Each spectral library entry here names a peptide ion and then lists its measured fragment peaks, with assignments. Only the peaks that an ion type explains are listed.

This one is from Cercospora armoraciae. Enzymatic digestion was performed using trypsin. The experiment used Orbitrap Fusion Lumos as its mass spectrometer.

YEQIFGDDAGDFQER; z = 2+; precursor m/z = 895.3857
```
[120.081,12.3] imm F;
[136.076,63.8] imm Y;
[175.119,18.2] y1;
[265.118,67.3] a2;
[293.113,70.1] b2;
[421.169,96.6] b3;
[579.285,52.5] y4;
[751.337,51.6] y6;
[822.373,56.8] y7;
[937.398,53.3] y8;
[1109.454,98.0] y10;
[1256.522,100.0] y11
```
Confidence: very high

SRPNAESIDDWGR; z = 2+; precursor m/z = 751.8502
```
[112.087,2.3] imm R-NH3;
[158.093,4.4] y1-NH3;
[159.091,14.6] imm W;
[175.119,18.9] y1;
[184.108,2.0] int(PN-CO);
[212.103,8.0] int(PN);
[215.114,3.0] y2-NH3;
[227.114,36.5] b2-NH3;
[232.139,2.5] y2;
[244.138,17.1] b2;
[283.141,3.0] int(PNA);
[401.194,2.8] y3-NH3;
[418.220,100.0] y3;
[533.249,30.8] y4;
[630.286,4.6] y11 2+;
[648.279,8.0] y5;
[655.313,4.5] b6;
[848.389,18.3] y7;
[970.461,27.1] b9;
[1085.486,67.9] b10;
[1162.513,3.8] y10;
[1259.566,33.3] y11
```
Confidence: very high